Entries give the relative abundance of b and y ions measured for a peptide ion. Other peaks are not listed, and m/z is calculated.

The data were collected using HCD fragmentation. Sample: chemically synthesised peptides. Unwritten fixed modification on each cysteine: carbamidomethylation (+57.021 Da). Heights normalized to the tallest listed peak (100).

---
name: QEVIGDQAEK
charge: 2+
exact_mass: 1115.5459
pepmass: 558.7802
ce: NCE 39
mass: [147.113, 258.108, 276.155, 347.193, 357.177, 475.251, 590.278, 642.309, 647.299, 760.384, 859.452, 988.495]
int: [26, 35, 23, 30, 15, 25, 12, 3, 100, 47, 19, 3]
ann: ["y1", "b2", "y2", "y3", "b3", "y4", "y5", "b6", "y6", "y7", "y8", "y9"]

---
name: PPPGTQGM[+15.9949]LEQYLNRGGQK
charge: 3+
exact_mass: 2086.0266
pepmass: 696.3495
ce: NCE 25
mass: [195.113, 946.968, 995.494]
int: [17, 100, 25]
ann: ["b2", "y17(2+)", "y18(2+)"]

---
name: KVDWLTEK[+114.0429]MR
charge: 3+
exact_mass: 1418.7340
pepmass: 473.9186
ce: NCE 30
mass: [175.119, 228.171, 265.142, 306.159, 339.174, 343.198, 372.208, 389.697, 529.277, 548.297, 642.361, 677.340, 743.409, 778.388, 872.451, 891.472]
int: [25, 3, 3, 38, 3, 13, 4, 17, 42, 62, 35, 91, 7, 100, 3, 8]
ann: ["y1", "b2", "b4(2+)", "y2", "y4(2+)", "b3", "b6(2+)", "y5(2+)", "b4", "y3", "b5", "y4", "b6", "y5", "b7", "y6"]

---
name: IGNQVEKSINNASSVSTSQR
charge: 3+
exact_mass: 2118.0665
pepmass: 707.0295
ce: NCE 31
mass: [171.113, 175.119, 285.156, 303.178, 390.210, 485.272, 491.257, 542.293, 575.776, 578.289, 599.315, 634.833, 677.358, 678.349, 764.390, 769.420, 804.403, 851.422, 856.452, 922.459, 969.536, 1003.499, 1036.502, 1083.579, 1150.545, 1263.629, 1350.661]
int: [5, 5, 4, 2, 8, 1, 13, 3, 1, 66, 5, 12, 30, 8, 52, 6, 2, 100, 6, 25, 6, 7, 12, 3, 10, 3, 4]
ann: ["b2", "y1", "b3", "y2", "y3", "b9(2+)", "y4", "b10(2+)", "y11(2+)", "y5", "b11(2+)", "b12(2+)", "y6", "b13(2+)", "y7", "b7", "y15(2+)", "y8", "b8", "y9", "b9", "y19(2+)", "y10", "b10", "y11", "y12", "y13"]

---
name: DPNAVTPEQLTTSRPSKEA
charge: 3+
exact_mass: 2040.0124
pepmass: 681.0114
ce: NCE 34
mass: [213.087, 219.098, 327.130, 347.193, 398.167, 438.233, 488.757, 497.235, 531.277, 545.299, 598.283, 609.328, 673.849, 687.378, 722.376, 755.878, 772.899, 774.410, 822.434, 824.378, 857.952, 875.458, 952.437, 976.506, 1089.590, 1217.648, 1346.691, 1443.744]
int: [38, 2, 67, 7, 96, 1, 6, 26, 19, 7, 19, 12, 8, 12, 100, 3, 54, 23, 9, 4, 5, 43, 2, 73, 37, 19, 6, 5]
ann: ["b2", "y2", "b3", "y3", "b4", "y8(2+)", "y9(2+)", "b5", "y5", "y10(2+)", "b6", "y11(2+)", "y12(2+)", "y6", "y13(2+)", "b14(2+)", "y14(2+)", "y7", "y15(2+)", "b8", "y16(2+)", "y8", "b9", "y9", "y10", "y11", "y12", "y13"]

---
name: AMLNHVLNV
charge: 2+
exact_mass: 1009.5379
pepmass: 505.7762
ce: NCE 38
mass: [118.086, 203.085, 232.129, 316.169, 345.213, 430.212, 447.237, 567.271, 581.341, 666.339, 695.383, 779.423, 808.468, 893.466]
int: [43, 51, 37, 7, 2, 11, 27, 100, 8, 80, 4, 20, 4, 4]
ann: ["y1", "b2", "y2", "b3", "y3", "b4", "b8(2+)", "b5", "y5", "b6", "y6", "b7", "y7", "b8"]

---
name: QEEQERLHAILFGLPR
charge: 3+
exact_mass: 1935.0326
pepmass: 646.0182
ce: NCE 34
mass: [175.119, 258.108, 272.172, 442.277, 512.309, 525.752, 561.270, 589.346, 617.812, 702.430, 711.422, 775.452, 815.514, 839.973, 881.468, 886.551, 904.494, 913.437]
int: [50, 11, 18, 36, 7, 21, 21, 79, 11, 100, 7, 21, 50, 46, 7, 43, 32, 11]
ann: ["y1", "b2", "y2", "y4", "y9(2+)", "b8(2+)", "b9(2+)", "y5", "b10(2+)", "y6", "y12(2+)", "y13(2+)", "y7", "y14(2+)", "b15(2+)", "y8", "y15(2+)", "b7"]

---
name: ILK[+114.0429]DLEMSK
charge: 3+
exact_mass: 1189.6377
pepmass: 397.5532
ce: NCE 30
mass: [147.113, 227.175, 234.145, 292.674, 365.185, 469.313, 482.742, 494.228, 539.284, 584.340, 607.312, 722.339, 964.477]
int: [74, 28, 100, 5, 88, 6, 25, 68, 23, 23, 38, 99, 14]
ann: ["y1", "b2", "y2", "b4(2+)", "y3", "b3", "y7(2+)", "y4", "y8(2+)", "b4", "y5", "y6", "y7"]

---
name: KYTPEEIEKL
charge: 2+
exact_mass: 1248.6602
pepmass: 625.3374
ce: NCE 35
mass: [132.102, 260.197, 292.166, 389.239, 393.213, 429.234, 502.324, 619.309, 631.366, 748.351, 760.409, 857.461, 861.435, 958.509, 990.478, 1121.573]
int: [11, 100, 61, 33, 56, 11, 17, 11, 17, 28, 11, 72, 22, 39, 28, 17]
ann: ["y1", "y2", "b2", "y3", "b3", "y7(2+)", "y4", "b5", "y5", "b6", "y6", "y7", "b7", "y8", "b8", "y9"]

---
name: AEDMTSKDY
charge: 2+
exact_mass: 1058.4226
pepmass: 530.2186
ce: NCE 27
mass: [182.081, 201.087, 297.108, 316.114, 372.665, 425.203, 439.682, 447.154, 494.700, 512.235, 548.202, 613.283, 635.234, 744.323, 859.350, 878.356, 988.393]
int: [12, 66, 7, 48, 1, 13, 1, 3, 1, 22, 4, 46, 1, 26, 100, 15, 7]
ann: ["y1", "b2", "y2", "b3", "y6(2+)", "y3", "b8(2+)", "b4", "y8(2+)", "y4", "b5", "y5", "b6", "y6", "y7", "b8", "y8"]

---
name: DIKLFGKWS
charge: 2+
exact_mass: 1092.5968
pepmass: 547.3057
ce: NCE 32
mass: [106.050, 229.118, 292.129, 357.213, 420.224, 433.250, 470.297, 477.246, 489.792, 494.784, 617.366, 624.314, 737.398, 802.482, 865.493]
int: [27, 20, 62, 21, 14, 100, 59, 40, 31, 27, 21, 81, 92, 47, 59]
ann: ["y1", "b2", "y2", "b3", "y3", "y7(2+)", "b4", "y4", "y8(2+)", "b8(2+)", "b5", "y5", "y6", "b7", "y7"]